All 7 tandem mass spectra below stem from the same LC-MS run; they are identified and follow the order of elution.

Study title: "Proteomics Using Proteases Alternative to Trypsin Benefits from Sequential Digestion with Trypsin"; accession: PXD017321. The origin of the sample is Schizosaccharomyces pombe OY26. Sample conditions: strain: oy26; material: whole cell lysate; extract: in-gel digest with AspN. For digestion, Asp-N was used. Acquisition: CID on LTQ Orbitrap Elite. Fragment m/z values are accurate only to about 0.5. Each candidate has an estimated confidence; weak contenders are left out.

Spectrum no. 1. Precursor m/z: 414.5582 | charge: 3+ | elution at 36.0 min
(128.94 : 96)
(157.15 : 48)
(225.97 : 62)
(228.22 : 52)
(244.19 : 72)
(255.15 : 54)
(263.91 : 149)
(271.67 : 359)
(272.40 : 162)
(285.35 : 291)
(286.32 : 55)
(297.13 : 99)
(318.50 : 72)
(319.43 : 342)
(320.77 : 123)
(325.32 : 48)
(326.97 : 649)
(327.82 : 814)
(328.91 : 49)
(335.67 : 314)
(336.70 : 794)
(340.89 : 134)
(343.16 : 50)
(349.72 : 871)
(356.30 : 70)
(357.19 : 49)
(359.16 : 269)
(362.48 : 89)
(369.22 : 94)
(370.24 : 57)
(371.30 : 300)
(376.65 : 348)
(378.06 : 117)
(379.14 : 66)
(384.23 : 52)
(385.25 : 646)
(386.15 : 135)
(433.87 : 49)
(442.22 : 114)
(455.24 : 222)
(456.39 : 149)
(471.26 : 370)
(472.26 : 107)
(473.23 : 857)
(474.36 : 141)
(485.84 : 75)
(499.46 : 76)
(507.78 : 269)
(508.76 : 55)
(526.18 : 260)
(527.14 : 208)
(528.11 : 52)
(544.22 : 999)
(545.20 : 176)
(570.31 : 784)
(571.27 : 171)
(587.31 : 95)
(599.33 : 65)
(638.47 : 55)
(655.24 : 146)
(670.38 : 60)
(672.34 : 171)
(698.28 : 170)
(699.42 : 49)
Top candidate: DKAVGVQANSPR
Match probability: 0.99
Other candidates: none found
Specificity: one end was not made by the enzyme
Residues whose order the peaks leave open: D1-K2, A3-G5, P11-R12
Fragment matches:
(128.94 : 96) [unknown]
(157.15 : 48) [y1-H2O+]
(225.97 : 62) [unknown]
(228.22 : 52) [unknown]
(244.19 : 72) [b2+]
(255.15 : 54) [y2-NH3+]
(263.91 : 149) [unknown]
(271.67 : 359) [unknown]
(272.40 : 162) [unknown]
(285.35 : 291) [unknown]
(286.32 : 55) [unknown]
(297.13 : 99) [b3-H2O+]
(318.50 : 72) [unknown]
(319.43 : 342) [unknown]
(320.77 : 123) [unknown]
(325.32 : 48) [unknown]
(326.97 : 649) [unknown]
(327.82 : 814) [unknown]
(328.91 : 49) [unknown]
(335.67 : 314) [unknown]
(336.70 : 794) [y6++]
(340.89 : 134) [b7-H2O++]
(343.16 : 50) [unknown]
(349.72 : 871) [b7++]
(356.30 : 70) [unknown]
(357.19 : 49) [unknown]
(359.16 : 269) [y3+]
(362.48 : 89) [unknown]
(369.22 : 94) [unknown]
(370.24 : 57) [unknown]
(371.30 : 300) [unknown]
(376.65 : 348) [unknown]
(378.06 : 117) [unknown]
(379.14 : 66) [unknown]
(384.23 : 52) [unknown]
(385.25 : 646) [b8++]
(386.15 : 135) [unknown]
(433.87 : 49) [unknown]
(442.22 : 114) [b9++]
(455.24 : 222) [y4-H2O+ or y9-H2O++]
(456.39 : 149) [unknown]
(471.26 : 370) [b5+]
(472.26 : 107) [b5+ isotope]
(473.23 : 857) [y4+]
(474.36 : 141) [y4+ isotope]
(485.84 : 75) [b10++]
(499.46 : 76) [unknown]
(507.78 : 269) [unknown]
(508.76 : 55) [unknown]
(526.18 : 260) [unknown]
(527.14 : 208) [unknown]
(528.11 : 52) [unknown]
(544.22 : 999) [y5+]
(545.20 : 176) [y5+ isotope]
(570.31 : 784) [b6+]
(571.27 : 171) [b6+ isotope]
(587.31 : 95) [unknown]
(599.33 : 65) [unknown]
(638.47 : 55) [unknown]
(655.24 : 146) [unknown]
(670.38 : 60) [unknown]
(672.34 : 171) [y6+]
(698.28 : 170) [b7+]
(699.42 : 49) [b7+ isotope]

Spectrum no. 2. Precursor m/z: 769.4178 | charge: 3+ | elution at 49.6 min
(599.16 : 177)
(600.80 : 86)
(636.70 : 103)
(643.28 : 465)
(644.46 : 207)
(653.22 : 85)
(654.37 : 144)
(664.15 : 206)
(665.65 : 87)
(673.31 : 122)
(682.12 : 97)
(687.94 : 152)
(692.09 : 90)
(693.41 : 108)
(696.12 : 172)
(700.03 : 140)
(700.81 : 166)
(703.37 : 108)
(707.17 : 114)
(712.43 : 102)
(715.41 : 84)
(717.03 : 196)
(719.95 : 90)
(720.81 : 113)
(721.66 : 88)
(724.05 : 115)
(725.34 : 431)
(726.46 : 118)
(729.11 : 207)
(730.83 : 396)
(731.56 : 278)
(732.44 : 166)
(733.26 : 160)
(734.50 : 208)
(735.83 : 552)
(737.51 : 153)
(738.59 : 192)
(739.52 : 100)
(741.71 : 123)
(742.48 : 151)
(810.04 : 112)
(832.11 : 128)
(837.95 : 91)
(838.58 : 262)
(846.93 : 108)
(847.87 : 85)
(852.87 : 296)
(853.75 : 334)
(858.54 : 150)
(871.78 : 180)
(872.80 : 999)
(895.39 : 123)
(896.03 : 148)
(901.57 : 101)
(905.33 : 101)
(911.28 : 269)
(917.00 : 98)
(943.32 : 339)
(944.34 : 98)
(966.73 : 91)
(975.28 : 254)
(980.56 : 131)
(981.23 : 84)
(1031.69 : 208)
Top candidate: DKLQKEYKESLATKPREEI selected as M+1
Match probability: 0.99
Other candidates: none found
Residues whose order the peaks leave open: L3-K5, K8-L11, A12-K14, P15-I19
Fragment matches:
(599.16 : 177) [unknown]
(600.80 : 86) [unknown]
(636.70 : 103) [unknown]
(643.28 : 465) [y5+]
(644.46 : 207) [y5+ isotope]
(653.22 : 85) [unknown]
(654.37 : 144) [unknown]
(664.15 : 206) [unknown]
(665.65 : 87) [unknown]
(673.31 : 122) [unknown]
(682.12 : 97) [unknown]
(687.94 : 152) [unknown]
(692.09 : 90) [unknown]
(693.41 : 108) [unknown]
(696.12 : 172) [unknown]
(700.03 : 140) [unknown]
(700.81 : 166) [y12++]
(703.37 : 108) [unknown]
(707.17 : 114) [unknown]
(712.43 : 102) [unknown]
(715.41 : 84) [unknown]
(717.03 : 196) [unknown]
(719.95 : 90) [unknown]
(720.81 : 113) [unknown]
(721.66 : 88) [unknown]
(724.05 : 115) [unknown]
(725.34 : 431) [unknown]
(726.46 : 118) [unknown]
(729.11 : 207) [unknown]
(730.83 : 396) [y18+++]
(731.56 : 278) [unknown]
(732.44 : 166) [unknown]
(733.26 : 160) [unknown]
(734.50 : 208) [unknown]
(735.83 : 552) [unknown]
(737.51 : 153) [unknown]
(738.59 : 192) [unknown]
(739.52 : 100) [unknown]
(741.71 : 123) [unknown]
(742.48 : 151) [b6+]
(810.04 : 112) [unknown]
(832.11 : 128) [b14++]
(837.95 : 91) [unknown]
(838.58 : 262) [unknown]
(846.93 : 108) [y14++]
(847.87 : 85) [unknown]
(852.87 : 296) [unknown]
(853.75 : 334) [unknown]
(858.54 : 150) [unknown]
(871.78 : 180) [unknown]
(872.80 : 999) [unknown]
(895.39 : 123) [unknown]
(896.03 : 148) [unknown]
(901.57 : 101) [unknown]
(905.33 : 101) [b7+]
(911.28 : 269) [unknown]
(917.00 : 98) [unknown]
(943.32 : 339) [y8+]
(944.34 : 98) [y8+ isotope]
(966.73 : 91) [unknown]
(975.28 : 254) [unknown]
(980.56 : 131) [unknown]
(981.23 : 84) [unknown]
(1031.69 : 208) [y17++]

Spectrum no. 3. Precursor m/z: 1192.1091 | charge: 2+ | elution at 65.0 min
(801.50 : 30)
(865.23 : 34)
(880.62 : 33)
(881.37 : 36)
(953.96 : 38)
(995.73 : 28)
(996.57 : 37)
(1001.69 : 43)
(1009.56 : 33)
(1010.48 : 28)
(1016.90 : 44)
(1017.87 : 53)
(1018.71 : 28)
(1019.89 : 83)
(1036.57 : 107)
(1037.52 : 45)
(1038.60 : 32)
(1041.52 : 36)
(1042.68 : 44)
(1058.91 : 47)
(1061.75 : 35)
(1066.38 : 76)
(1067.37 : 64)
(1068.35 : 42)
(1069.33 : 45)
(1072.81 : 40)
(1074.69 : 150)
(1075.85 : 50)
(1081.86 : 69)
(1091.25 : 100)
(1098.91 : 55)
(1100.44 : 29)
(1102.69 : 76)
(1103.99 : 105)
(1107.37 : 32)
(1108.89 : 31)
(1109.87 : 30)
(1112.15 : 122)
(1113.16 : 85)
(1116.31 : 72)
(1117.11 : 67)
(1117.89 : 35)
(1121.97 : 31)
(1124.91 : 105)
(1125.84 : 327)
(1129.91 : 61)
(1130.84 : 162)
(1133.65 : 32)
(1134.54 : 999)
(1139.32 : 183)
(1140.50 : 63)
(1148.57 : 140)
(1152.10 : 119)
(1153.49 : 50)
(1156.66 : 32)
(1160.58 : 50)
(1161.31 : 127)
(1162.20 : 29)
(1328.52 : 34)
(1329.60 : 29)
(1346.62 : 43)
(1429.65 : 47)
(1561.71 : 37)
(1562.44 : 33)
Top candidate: DAGITYTLTGHSERRTIFKES selected as M+1
Match probability: 0.90
Other candidates: none found
Residues whose order the peaks leave open: A2-E13, R14-K19
Fragment matches:
(801.50 : 30) [unknown]
(865.23 : 34) [unknown]
(880.62 : 33) [unknown]
(881.37 : 36) [unknown]
(953.96 : 38) [unknown]
(995.73 : 28) [unknown]
(996.57 : 37) [unknown]
(1001.69 : 43) [unknown]
(1009.56 : 33) [unknown]
(1010.48 : 28) [unknown]
(1016.90 : 44) [unknown]
(1017.87 : 53) [unknown]
(1018.71 : 28) [unknown]
(1019.89 : 83) [unknown]
(1036.57 : 107) [y8+]
(1037.52 : 45) [y8+ isotope]
(1038.60 : 32) [unknown]
(1041.52 : 36) [unknown]
(1042.68 : 44) [unknown]
(1058.91 : 47) [unknown]
(1061.75 : 35) [unknown]
(1066.38 : 76) [unknown]
(1067.37 : 64) [unknown]
(1068.35 : 42) [unknown]
(1069.33 : 45) [unknown]
(1072.81 : 40) [unknown]
(1074.69 : 150) [b19++]
(1075.85 : 50) [unknown]
(1081.86 : 69) [unknown]
(1091.25 : 100) [unknown]
(1098.91 : 55) [unknown]
(1100.44 : 29) [unknown]
(1102.69 : 76) [unknown]
(1103.99 : 105) [unknown]
(1107.37 : 32) [unknown]
(1108.89 : 31) [unknown]
(1109.87 : 30) [unknown]
(1112.15 : 122) [unknown]
(1113.16 : 85) [unknown]
(1116.31 : 72) [unknown]
(1117.11 : 67) [unknown]
(1117.89 : 35) [unknown]
(1121.97 : 31) [unknown]
(1124.91 : 105) [unknown]
(1125.84 : 327) [unknown]
(1129.91 : 61) [unknown]
(1130.84 : 162) [unknown]
(1133.65 : 32) [unknown]
(1134.54 : 999) [y20++]
(1139.32 : 183) [b20++]
(1140.50 : 63) [unknown]
(1148.57 : 140) [y9-NH3+]
(1152.10 : 119) [unknown]
(1153.49 : 50) [unknown]
(1156.66 : 32) [unknown]
(1160.58 : 50) [unknown]
(1161.31 : 127) [unknown]
(1162.20 : 29) [unknown]
(1328.52 : 34) [b13-H2O+]
(1329.60 : 29) [b13-H2O+ isotope]
(1346.62 : 43) [b13+]
(1429.65 : 47) [unknown]
(1561.71 : 37) [unknown]
(1562.44 : 33) [unknown]

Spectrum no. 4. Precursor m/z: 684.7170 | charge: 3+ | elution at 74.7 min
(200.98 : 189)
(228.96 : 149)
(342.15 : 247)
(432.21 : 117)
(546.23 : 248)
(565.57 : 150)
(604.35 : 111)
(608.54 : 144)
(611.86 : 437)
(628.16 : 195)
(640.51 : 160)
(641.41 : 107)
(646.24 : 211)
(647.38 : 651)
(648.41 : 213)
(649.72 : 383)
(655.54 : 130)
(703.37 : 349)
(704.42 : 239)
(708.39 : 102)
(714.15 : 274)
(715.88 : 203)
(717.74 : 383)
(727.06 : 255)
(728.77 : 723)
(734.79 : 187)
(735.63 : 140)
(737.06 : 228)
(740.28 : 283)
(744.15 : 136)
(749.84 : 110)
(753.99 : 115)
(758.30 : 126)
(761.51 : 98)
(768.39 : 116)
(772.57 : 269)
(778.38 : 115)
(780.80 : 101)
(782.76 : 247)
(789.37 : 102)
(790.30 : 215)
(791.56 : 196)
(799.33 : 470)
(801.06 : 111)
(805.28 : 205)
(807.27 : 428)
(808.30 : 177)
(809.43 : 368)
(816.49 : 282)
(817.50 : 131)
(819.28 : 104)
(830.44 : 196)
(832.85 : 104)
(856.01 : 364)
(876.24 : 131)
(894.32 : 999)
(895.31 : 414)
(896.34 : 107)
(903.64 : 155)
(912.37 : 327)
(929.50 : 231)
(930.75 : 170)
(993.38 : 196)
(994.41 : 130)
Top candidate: DILIKKAYLVSC[Carbamidomethyl]TNGRLS selected as M+1
Match probability: 0.99
Other candidates: none found
Residues whose order the peaks leave open: D1-I2, K6-L9, G15-R16, L17-S18
Fragment matches:
(200.98 : 189) [a2+ or y2-H2O+]
(228.96 : 149) [unknown]
(342.15 : 247) [b3+]
(432.21 : 117) [y4+]
(546.23 : 248) [y5+]
(565.57 : 150) [unknown]
(604.35 : 111) [unknown]
(608.54 : 144) [unknown]
(611.86 : 437) [b16+++]
(628.16 : 195) [unknown]
(640.51 : 160) [unknown]
(641.41 : 107) [unknown]
(646.24 : 211) [unknown]
(647.38 : 651) [y6+]
(648.41 : 213) [y6+ isotope]
(649.72 : 383) [unknown]
(655.54 : 130) [unknown]
(703.37 : 349) [b12++]
(704.42 : 239) [unknown]
(708.39 : 102) [unknown]
(714.15 : 274) [unknown]
(715.88 : 203) [unknown]
(717.74 : 383) [unknown]
(727.06 : 255) [unknown]
(728.77 : 723) [unknown]
(734.79 : 187) [y13++]
(735.63 : 140) [unknown]
(737.06 : 228) [unknown]
(740.28 : 283) [unknown]
(744.15 : 136) [unknown]
(749.84 : 110) [unknown]
(753.99 : 115) [unknown]
(758.30 : 126) [unknown]
(761.51 : 98) [unknown]
(768.39 : 116) [unknown]
(772.57 : 269) [unknown]
(778.38 : 115) [unknown]
(780.80 : 101) [unknown]
(782.76 : 247) [unknown]
(789.37 : 102) [y7-H2O+]
(790.30 : 215) [unknown]
(791.56 : 196) [unknown]
(799.33 : 470) [y14++]
(801.06 : 111) [unknown]
(805.28 : 205) [unknown]
(807.27 : 428) [y7+]
(808.30 : 177) [y7+ isotope]
(809.43 : 368) [unknown]
(816.49 : 282) [unknown]
(817.50 : 131) [unknown]
(819.28 : 104) [unknown]
(830.44 : 196) [unknown]
(832.85 : 104) [unknown]
(856.01 : 364) [unknown]
(876.24 : 131) [unknown]
(894.32 : 999) [y8+]
(895.31 : 414) [y8+ isotope]
(896.34 : 107) [unknown]
(903.64 : 155) [unknown]
(912.37 : 327) [y16++]
(929.50 : 231) [unknown]
(930.75 : 170) [unknown]
(993.38 : 196) [y9+]
(994.41 : 130) [y9+ isotope]

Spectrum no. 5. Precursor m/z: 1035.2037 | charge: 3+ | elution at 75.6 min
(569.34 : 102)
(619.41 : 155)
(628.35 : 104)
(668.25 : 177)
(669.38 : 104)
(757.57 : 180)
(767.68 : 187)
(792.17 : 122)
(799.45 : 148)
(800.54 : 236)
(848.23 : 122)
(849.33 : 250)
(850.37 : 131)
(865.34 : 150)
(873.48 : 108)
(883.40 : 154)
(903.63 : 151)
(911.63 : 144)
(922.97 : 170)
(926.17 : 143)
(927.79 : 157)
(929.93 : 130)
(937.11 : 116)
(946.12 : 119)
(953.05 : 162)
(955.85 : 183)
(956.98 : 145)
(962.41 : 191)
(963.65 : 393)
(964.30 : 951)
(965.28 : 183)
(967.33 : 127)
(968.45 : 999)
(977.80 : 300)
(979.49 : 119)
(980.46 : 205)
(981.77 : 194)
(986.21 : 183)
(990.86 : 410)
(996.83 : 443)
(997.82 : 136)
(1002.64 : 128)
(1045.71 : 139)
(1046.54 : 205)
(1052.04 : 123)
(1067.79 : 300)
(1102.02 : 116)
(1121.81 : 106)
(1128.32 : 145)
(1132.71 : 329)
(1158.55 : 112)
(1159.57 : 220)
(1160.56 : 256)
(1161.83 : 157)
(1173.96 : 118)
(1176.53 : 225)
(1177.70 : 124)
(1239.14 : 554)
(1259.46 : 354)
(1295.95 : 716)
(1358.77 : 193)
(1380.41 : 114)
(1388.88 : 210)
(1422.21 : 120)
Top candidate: DVLGKDGTNIYPTQNQVVEQKQMQQKL selected as M+1
Match probability: 0.90
Other candidates: none found
Residues whose order the peaks leave open: V2-K5, G7-N9, P12-Q16, E19-Q20, K21-Q25, K26-L27
Fragment matches:
(569.34 : 102) [unknown]
(619.41 : 155) [unknown]
(628.35 : 104) [b6+]
(668.25 : 177) [b7-NH3+]
(669.38 : 104) [unknown]
(757.57 : 180) [unknown]
(767.68 : 187) [unknown]
(792.17 : 122) [unknown]
(799.45 : 148) [unknown]
(800.54 : 236) [unknown]
(848.23 : 122) [unknown]
(849.33 : 250) [unknown]
(850.37 : 131) [unknown]
(865.34 : 150) [unknown]
(873.48 : 108) [unknown]
(883.40 : 154) [b9-NH3+]
(903.63 : 151) [y7+]
(911.63 : 144) [unknown]
(922.97 : 170) [unknown]
(926.17 : 143) [unknown]
(927.79 : 157) [unknown]
(929.93 : 130) [unknown]
(937.11 : 116) [unknown]
(946.12 : 119) [unknown]
(953.05 : 162) [unknown]
(955.85 : 183) [unknown]
(956.98 : 145) [unknown]
(962.41 : 191) [unknown]
(963.65 : 393) [unknown]
(964.30 : 951) [y16++]
(965.28 : 183) [unknown]
(967.33 : 127) [unknown]
(968.45 : 999) [unknown]
(977.80 : 300) [unknown]
(979.49 : 119) [unknown]
(980.46 : 205) [unknown]
(981.77 : 194) [unknown]
(986.21 : 183) [unknown]
(990.86 : 410) [unknown]
(996.83 : 443) [y26+++]
(997.82 : 136) [unknown]
(1002.64 : 128) [unknown]
(1045.71 : 139) [y17++]
(1046.54 : 205) [unknown]
(1052.04 : 123) [unknown]
(1067.79 : 300) [unknown]
(1102.02 : 116) [y18++]
(1121.81 : 106) [unknown]
(1128.32 : 145) [unknown]
(1132.71 : 329) [unknown]
(1158.55 : 112) [b11-H2O+]
(1159.57 : 220) [b11-NH3+ or y19++]
(1160.56 : 256) [y9+]
(1161.83 : 157) [unknown]
(1173.96 : 118) [unknown]
(1176.53 : 225) [b11+]
(1177.70 : 124) [b11+ isotope]
(1239.14 : 554) [unknown]
(1259.46 : 354) [y10+]
(1295.95 : 716) [y22++]
(1358.77 : 193) [y11+]
(1380.41 : 114) [unknown]
(1388.88 : 210) [unknown]
(1422.21 : 120) [b25++]

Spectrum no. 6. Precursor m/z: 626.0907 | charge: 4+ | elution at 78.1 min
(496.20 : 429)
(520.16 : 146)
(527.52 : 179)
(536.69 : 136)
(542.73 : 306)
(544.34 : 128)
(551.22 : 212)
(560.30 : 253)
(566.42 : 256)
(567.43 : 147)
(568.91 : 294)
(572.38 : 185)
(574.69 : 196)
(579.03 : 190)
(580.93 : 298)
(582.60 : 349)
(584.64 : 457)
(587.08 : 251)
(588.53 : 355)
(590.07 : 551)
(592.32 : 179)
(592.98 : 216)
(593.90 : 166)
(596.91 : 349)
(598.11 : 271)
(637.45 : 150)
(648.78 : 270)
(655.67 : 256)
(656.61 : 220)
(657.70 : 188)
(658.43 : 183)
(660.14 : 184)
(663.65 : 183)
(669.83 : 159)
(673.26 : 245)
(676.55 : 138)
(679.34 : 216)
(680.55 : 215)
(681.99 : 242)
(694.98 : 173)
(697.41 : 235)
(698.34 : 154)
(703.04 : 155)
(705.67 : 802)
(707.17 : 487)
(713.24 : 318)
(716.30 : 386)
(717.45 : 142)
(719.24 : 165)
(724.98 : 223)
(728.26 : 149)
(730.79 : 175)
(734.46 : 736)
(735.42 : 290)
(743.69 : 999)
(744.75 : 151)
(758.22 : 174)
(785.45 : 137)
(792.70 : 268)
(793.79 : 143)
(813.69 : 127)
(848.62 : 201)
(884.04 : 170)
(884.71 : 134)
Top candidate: DRLALRSLIEKEEAAAPPKTYE selected as M+1
Match probability: 0.99
Other candidates: none found
Residues whose order the peaks leave open: D1-E10, K11-E12, E13-A15, P18-E22
Fragment matches:
(496.20 : 429) [unknown]
(520.16 : 146) [unknown]
(527.52 : 179) [unknown]
(536.69 : 136) [unknown]
(542.73 : 306) [unknown]
(544.34 : 128) [unknown]
(551.22 : 212) [unknown]
(560.30 : 253) [unknown]
(566.42 : 256) [unknown]
(567.43 : 147) [unknown]
(568.91 : 294) [unknown]
(572.38 : 185) [unknown]
(574.69 : 196) [unknown]
(579.03 : 190) [unknown]
(580.93 : 298) [unknown]
(582.60 : 349) [unknown]
(584.64 : 457) [b10++]
(587.08 : 251) [unknown]
(588.53 : 355) [unknown]
(590.07 : 551) [unknown]
(592.32 : 179) [unknown]
(592.98 : 216) [unknown]
(593.90 : 166) [unknown]
(596.91 : 349) [unknown]
(598.11 : 271) [unknown]
(637.45 : 150) [y5+]
(648.78 : 270) [unknown]
(655.67 : 256) [unknown]
(656.61 : 220) [unknown]
(657.70 : 188) [unknown]
(658.43 : 183) [unknown]
(660.14 : 184) [unknown]
(663.65 : 183) [unknown]
(669.83 : 159) [unknown]
(673.26 : 245) [unknown]
(676.55 : 138) [unknown]
(679.34 : 216) [unknown]
(680.55 : 215) [unknown]
(681.99 : 242) [unknown]
(694.98 : 173) [unknown]
(697.41 : 235) [unknown]
(698.34 : 154) [unknown]
(703.04 : 155) [unknown]
(705.67 : 802) [unknown]
(707.17 : 487) [unknown]
(713.24 : 318) [b12++]
(716.30 : 386) [unknown]
(717.45 : 142) [unknown]
(719.24 : 165) [unknown]
(724.98 : 223) [unknown]
(728.26 : 149) [unknown]
(730.79 : 175) [unknown]
(734.46 : 736) [y6+]
(735.42 : 290) [y6+ isotope]
(743.69 : 999) [unknown]
(744.75 : 151) [unknown]
(758.22 : 174) [unknown]
(785.45 : 137) [unknown]
(792.70 : 268) [unknown]
(793.79 : 143) [unknown]
(813.69 : 127) [unknown]
(848.62 : 201) [b15++]
(884.04 : 170) [b16++]
(884.71 : 134) [unknown]

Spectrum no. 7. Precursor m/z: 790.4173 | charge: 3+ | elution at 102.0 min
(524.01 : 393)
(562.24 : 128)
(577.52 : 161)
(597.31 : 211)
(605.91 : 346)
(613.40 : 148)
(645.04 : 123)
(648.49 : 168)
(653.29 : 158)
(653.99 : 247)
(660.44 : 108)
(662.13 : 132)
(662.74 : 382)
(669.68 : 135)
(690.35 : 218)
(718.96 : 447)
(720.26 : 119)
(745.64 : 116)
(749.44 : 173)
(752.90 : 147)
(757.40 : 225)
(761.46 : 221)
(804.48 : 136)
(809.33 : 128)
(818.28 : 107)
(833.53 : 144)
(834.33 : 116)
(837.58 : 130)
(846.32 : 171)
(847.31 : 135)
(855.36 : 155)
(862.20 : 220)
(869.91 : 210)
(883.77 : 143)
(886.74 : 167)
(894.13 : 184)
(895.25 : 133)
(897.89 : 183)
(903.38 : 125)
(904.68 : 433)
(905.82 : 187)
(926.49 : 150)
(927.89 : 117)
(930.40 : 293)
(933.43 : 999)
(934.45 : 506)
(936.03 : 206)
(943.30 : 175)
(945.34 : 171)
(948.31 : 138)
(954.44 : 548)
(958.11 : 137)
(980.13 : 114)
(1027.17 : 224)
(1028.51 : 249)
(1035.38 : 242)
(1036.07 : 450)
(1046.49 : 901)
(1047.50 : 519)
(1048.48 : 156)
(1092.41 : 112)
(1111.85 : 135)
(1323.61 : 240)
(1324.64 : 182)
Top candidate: DALYVVHPNNSILN[Deamidated]GALTESLK
Match probability: 0.98
Other candidates: none found
Residues whose order the peaks leave open: D1-Y4, H7-S11, L17-K22
Fragment matches:
(524.01 : 393) [y10++]
(562.24 : 128) [b5+]
(577.52 : 161) [unknown]
(597.31 : 211) [unknown]
(605.91 : 346) [b11++]
(613.40 : 148) [unknown]
(645.04 : 123) [unknown]
(648.49 : 168) [unknown]
(653.29 : 158) [b12-H2O++]
(653.99 : 247) [unknown]
(660.44 : 108) [unknown]
(662.13 : 132) [unknown]
(662.74 : 382) [b12++]
(669.68 : 135) [unknown]
(690.35 : 218) [y6+]
(718.96 : 447) [b13++]
(720.26 : 119) [unknown]
(745.64 : 116) [unknown]
(749.44 : 173) [unknown]
(752.90 : 147) [unknown]
(757.40 : 225) [unknown]
(761.46 : 221) [y7+]
(804.48 : 136) [unknown]
(809.33 : 128) [unknown]
(818.28 : 107) [y8+]
(833.53 : 144) [unknown]
(834.33 : 116) [unknown]
(837.58 : 130) [unknown]
(846.32 : 171) [unknown]
(847.31 : 135) [unknown]
(855.36 : 155) [y16++]
(862.20 : 220) [unknown]
(869.91 : 210) [unknown]
(883.77 : 143) [unknown]
(886.74 : 167) [unknown]
(894.13 : 184) [unknown]
(895.25 : 133) [unknown]
(897.89 : 183) [unknown]
(903.38 : 125) [unknown]
(904.68 : 433) [y17++]
(905.82 : 187) [unknown]
(926.49 : 150) [unknown]
(927.89 : 117) [unknown]
(930.40 : 293) [unknown]
(933.43 : 999) [y9+]
(934.45 : 506) [y9+ isotope]
(936.03 : 206) [unknown]
(943.30 : 175) [unknown]
(945.34 : 171) [unknown]
(948.31 : 138) [unknown]
(954.44 : 548) [y18++]
(958.11 : 137) [unknown]
(980.13 : 114) [unknown]
(1027.17 : 224) [unknown]
(1028.51 : 249) [y10-H2O+]
(1035.38 : 242) [unknown]
(1036.07 : 450) [unknown]
(1046.49 : 901) [y10+]
(1047.50 : 519) [y10+ isotope]
(1048.48 : 156) [unknown]
(1092.41 : 112) [unknown]
(1111.85 : 135) [unknown]
(1323.61 : 240) [b12+]
(1324.64 : 182) [b12+ isotope]